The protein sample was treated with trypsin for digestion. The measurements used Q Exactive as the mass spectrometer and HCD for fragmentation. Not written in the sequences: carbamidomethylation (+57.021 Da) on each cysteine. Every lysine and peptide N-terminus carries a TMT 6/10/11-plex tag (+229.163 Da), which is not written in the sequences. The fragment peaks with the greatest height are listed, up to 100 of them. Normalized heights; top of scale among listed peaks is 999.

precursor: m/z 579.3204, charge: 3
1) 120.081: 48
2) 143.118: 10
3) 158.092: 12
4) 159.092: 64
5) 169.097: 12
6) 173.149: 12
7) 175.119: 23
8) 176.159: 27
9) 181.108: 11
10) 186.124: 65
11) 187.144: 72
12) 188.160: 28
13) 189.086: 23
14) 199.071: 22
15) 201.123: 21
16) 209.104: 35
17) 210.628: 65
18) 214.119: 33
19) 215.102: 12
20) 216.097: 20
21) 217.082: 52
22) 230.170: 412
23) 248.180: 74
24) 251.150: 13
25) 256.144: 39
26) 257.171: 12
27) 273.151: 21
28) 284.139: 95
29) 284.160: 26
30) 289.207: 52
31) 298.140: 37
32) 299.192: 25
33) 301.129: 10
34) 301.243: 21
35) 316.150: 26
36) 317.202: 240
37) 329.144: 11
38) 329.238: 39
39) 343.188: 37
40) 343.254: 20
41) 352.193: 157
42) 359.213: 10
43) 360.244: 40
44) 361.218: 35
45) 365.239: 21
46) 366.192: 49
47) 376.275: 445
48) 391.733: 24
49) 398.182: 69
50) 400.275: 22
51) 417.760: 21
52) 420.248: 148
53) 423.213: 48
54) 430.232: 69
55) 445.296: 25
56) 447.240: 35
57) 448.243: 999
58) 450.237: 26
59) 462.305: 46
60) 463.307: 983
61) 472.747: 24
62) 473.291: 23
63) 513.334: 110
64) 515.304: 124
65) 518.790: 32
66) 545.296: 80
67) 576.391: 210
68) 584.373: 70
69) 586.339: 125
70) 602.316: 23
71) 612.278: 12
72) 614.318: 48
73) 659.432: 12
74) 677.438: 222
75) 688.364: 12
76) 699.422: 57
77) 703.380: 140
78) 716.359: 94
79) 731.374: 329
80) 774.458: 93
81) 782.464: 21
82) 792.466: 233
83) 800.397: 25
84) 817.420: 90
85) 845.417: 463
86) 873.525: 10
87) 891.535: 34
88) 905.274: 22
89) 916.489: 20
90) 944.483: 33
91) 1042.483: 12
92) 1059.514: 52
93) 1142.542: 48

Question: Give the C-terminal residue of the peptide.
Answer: Lysine, K.

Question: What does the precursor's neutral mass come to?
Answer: Multiplying (m/z − 1.00728) by 3 gives a neutral mass of 1734.939 Da.

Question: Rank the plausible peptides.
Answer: SMPWNVDTLSK
Confidence: near certain

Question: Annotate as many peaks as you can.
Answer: 159.092 (Imm-W) | 186.124 (int(NV-28)) | 189.086 (int(DT-28)) | 199.071 (int(DT-18)) | 201.123 (int(LS)) | 214.119 (int(NV)) | 215.102 (int(VD)) | 217.082 (int(DT)) | 230.170 (intact tag) | 256.144 (int(PW-28)) | 284.139 (int(PW)) | 289.207 (a1) | 298.140 (int(VDT-18)) | 301.129 (int(WN)) | 316.150 (int(VDT)) | 317.202 (b1) | 329.144 (int(NVD)) | 376.275 (y1) | 398.182 (int(PWN)) | 420.248 (a2) | 430.232 (b2-18) | 445.296 (y2-18) | 448.243 (b2) | 463.307 (y2) | 545.296 (b3) | 576.391 (y3) | 612.278 (int(PWNVD)) | 659.432 (y4-18) | 677.438 (y4) | 703.380 (a4) | 731.374 (b4) | 774.458 (y5-18) | 792.466 (y5) | 817.420 (a5) | 845.417 (b5) | 873.525 (y6-18) | 891.535 (y6) | 916.489 (a6) | 944.483 (b6) | 1042.483 (b7-17) | 1059.514 (b7) | 1142.542 (b8-18)

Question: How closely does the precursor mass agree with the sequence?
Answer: Theory gives m/z 579.3200; the error is then +0.8 ppm.

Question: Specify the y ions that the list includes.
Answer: y1, y2, y3, y4, y5 and y6.

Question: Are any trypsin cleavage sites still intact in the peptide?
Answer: None.